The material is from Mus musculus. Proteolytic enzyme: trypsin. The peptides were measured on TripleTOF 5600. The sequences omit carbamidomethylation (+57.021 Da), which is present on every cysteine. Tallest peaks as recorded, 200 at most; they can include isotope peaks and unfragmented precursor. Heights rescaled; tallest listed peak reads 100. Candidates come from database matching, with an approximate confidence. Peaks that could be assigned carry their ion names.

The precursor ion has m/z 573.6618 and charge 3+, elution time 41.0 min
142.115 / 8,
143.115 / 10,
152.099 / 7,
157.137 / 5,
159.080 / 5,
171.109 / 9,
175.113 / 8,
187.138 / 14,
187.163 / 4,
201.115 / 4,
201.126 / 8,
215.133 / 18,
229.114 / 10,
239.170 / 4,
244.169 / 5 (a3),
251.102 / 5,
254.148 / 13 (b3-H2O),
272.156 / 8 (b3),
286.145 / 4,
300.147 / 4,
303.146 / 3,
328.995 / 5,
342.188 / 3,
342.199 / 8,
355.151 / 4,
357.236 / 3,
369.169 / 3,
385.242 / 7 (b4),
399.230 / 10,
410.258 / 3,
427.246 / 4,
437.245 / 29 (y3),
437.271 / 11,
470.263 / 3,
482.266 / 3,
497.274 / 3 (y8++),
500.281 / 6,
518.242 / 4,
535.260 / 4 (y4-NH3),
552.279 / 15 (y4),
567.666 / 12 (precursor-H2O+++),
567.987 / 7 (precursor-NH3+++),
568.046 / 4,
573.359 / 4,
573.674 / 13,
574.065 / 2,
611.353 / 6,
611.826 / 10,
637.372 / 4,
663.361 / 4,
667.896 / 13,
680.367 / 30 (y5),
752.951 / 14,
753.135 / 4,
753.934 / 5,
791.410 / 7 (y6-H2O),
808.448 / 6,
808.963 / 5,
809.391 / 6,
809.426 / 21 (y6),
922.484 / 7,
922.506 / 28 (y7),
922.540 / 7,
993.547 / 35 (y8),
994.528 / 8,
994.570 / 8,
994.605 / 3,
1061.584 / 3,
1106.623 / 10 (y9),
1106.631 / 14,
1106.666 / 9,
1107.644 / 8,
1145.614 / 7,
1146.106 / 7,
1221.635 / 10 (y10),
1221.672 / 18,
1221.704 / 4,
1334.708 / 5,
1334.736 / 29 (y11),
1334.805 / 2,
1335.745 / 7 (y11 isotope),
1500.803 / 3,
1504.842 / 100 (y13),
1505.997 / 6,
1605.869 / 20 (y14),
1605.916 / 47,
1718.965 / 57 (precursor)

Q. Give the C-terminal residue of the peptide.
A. Arginine, written R.

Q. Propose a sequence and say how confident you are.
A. LTGLLDLALEKDYVR, very high, 99%